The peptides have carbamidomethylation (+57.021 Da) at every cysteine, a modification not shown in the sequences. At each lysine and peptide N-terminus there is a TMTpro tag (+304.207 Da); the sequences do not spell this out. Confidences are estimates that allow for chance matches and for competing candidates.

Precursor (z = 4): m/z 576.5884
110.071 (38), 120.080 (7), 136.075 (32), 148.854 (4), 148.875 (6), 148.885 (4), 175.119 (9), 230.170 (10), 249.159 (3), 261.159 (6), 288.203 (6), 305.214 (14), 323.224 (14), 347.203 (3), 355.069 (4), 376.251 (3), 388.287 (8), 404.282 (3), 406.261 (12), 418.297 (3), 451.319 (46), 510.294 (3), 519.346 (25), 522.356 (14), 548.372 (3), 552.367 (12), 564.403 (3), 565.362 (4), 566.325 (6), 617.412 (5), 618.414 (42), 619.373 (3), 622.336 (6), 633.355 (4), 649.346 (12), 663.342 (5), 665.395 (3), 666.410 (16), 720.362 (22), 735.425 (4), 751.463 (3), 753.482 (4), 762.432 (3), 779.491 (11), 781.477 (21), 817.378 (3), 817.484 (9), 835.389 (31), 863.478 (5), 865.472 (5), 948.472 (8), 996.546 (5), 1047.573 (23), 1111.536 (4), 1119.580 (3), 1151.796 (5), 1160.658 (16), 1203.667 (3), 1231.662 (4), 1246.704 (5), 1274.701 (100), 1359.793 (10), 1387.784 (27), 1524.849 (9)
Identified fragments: y1 = 451.319 | y2 = 552.367 | y3 = 666.410 | y4 = 779.491 | b4 = 817.484 | b6 = 1047.573 | b7 = 1160.658 | b8 = 1274.701 | b9 = 1387.784 | b10 = 1524.849 | a8 = 1246.704 | a9 = 1359.793 | immonium H = 110.071 | intact tag = 305.214
Top hit: RQLDTEINLHLNTK, probability 0.99
Molecular formula: C88[13C]14H173N25[15N]4O30; Calculated mass: 2302.3254 Da; Intensity explained: 45%; Precursor neutral mass: 2302.324 Da; Order not fixed by the main ion series: R1-D4, T5-E6

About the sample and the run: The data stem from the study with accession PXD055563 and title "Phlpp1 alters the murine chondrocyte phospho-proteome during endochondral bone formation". Sampled organism(s): Mus musculus. Digestion of the proteins employed trypsin. Mass spectrometer used: Orbitrap Fusion Lumos.